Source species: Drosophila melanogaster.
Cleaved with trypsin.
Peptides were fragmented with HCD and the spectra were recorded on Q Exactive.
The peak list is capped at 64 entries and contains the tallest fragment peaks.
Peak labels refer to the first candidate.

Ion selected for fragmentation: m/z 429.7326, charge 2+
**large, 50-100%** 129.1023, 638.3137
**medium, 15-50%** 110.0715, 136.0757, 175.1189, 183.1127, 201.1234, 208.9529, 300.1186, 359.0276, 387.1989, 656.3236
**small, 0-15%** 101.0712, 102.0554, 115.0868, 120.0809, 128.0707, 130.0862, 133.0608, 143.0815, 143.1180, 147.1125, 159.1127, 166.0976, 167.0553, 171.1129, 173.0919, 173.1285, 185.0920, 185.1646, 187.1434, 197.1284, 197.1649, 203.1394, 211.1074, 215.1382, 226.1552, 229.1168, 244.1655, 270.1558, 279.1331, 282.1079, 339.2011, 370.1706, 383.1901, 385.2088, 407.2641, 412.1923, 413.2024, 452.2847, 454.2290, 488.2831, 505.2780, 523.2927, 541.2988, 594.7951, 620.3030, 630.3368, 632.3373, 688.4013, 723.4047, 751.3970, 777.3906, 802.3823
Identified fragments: 203.14 = y2 +LA | 630.34 = y6 | 229.12 = b2 +EV | 541.30 = b5 +KPS | 656.32 = b6 +D | 385.21 = b7++ +L | 211.11 = b2-H2O | 339.20 = b3-H2O | 523.29 = b5-H2O | 638.31 = b6-H2O | 751.40 = b7-H2O | 102.06 = a1 | 201.12 = a2 | 282.11 = int PSD-H2O | 300.12 = int PSD | 413.20 = int PSDL
Best candidate: EVKPSDLA
Assignment confidence: strong
Molecular formula: C37H63N9O14; Calculated monoisotopic mass: 857.4494 Da; Precursor error: +1.4 ppm; Bond coverage: 4 of 7; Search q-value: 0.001; Source protein: Large ribosomal subunit protein bL32m (mRpL32, Q9V9Z1); Location: 188-195; Taxon: Drosophila melanogaster; Neutral mass: 857.451 Da; Stretches of unproven order: E1-V2, K3-S5